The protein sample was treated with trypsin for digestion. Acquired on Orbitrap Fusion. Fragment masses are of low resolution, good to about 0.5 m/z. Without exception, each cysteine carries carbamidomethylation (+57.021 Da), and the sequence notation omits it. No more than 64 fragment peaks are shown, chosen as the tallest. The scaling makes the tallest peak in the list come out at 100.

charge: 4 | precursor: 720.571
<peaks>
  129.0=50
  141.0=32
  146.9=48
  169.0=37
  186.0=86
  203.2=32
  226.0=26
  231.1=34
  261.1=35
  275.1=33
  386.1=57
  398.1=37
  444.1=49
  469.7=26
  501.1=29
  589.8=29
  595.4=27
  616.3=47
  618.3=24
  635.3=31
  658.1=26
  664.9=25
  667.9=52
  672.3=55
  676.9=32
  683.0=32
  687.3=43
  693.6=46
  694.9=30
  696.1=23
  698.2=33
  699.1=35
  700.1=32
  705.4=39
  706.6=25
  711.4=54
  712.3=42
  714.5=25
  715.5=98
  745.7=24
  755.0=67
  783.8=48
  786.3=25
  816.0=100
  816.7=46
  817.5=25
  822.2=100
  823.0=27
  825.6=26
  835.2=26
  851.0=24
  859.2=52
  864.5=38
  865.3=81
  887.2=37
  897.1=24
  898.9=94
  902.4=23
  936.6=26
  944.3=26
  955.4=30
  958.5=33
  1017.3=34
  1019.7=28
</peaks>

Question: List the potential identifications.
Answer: ANTEDSFNEDRSDEPTALTNHHHNK (confidence 99%)

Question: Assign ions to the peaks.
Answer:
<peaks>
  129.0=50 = y1-H2O+
  141.0=32 = ?
  146.9=48 = y1+
  169.0=37 = ?
  186.0=86 = b2+
  203.2=32 = ?
  226.0=26 = ?
  231.1=34 = ?
  261.1=35 = y2+
  275.1=33 = ?
  386.1=57 = ?
  398.1=37 = y3+
  444.1=49 = ?
  469.7=26 = ?
  501.1=29 = ?
  589.8=29 = ?
  595.4=27 = ?
  616.3=47 = ?
  618.3=24 = b6+
  635.3=31 = ?
  658.1=26 = ?
  664.9=25 = ?
  667.9=52 = ?
  672.3=55 = y5+
  676.9=32 = ?
  683.0=32 = ?
  687.3=43 = ?
  693.6=46 = ?
  694.9=30 = ?
  696.1=23 = ?
  698.2=33 = ?
  699.1=35 = ?
  700.1=32 = ?
  705.4=39 = ?
  706.6=25 = ?
  711.4=54 = ?
  712.3=42 = ?
  714.5=25 = ?
  715.5=98 = ?
  745.7=24 = ?
  755.0=67 = ?
  783.8=48 = y20+++
  786.3=25 = y6+
  816.0=100 = ?
  816.7=46 = ?
  817.5=25 = ?
  822.2=100 = ?
  823.0=27 = ?
  825.6=26 = ?
  835.2=26 = ?
  851.0=24 = ?
  859.2=52 = ?
  864.5=38 = ?
  865.3=81 = y22+++
  887.2=37 = y7+
  897.1=24 = ?
  898.9=94 = y23+++
  902.4=23 = ?
  936.6=26 = y16++
  944.3=26 = ?
  955.4=30 = ?
  958.5=33 = ?
  1017.3=34 = ?
  1019.7=28 = ?
</peaks>

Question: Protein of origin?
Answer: Histone-lysine N-methyltransferase SETD1 (Set1, Q5LJZ2, Drosophila melanogaster), residues 1436 to 1460.

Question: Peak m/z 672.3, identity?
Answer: That's y5+ at m/z 672.3, in other words the last 5 residues (HHHNK), charge 1+.

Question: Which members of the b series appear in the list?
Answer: b2 and b6.

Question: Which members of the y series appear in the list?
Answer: y1, y2, y3, y5, y6, y7, y16, y20, y22 and y23.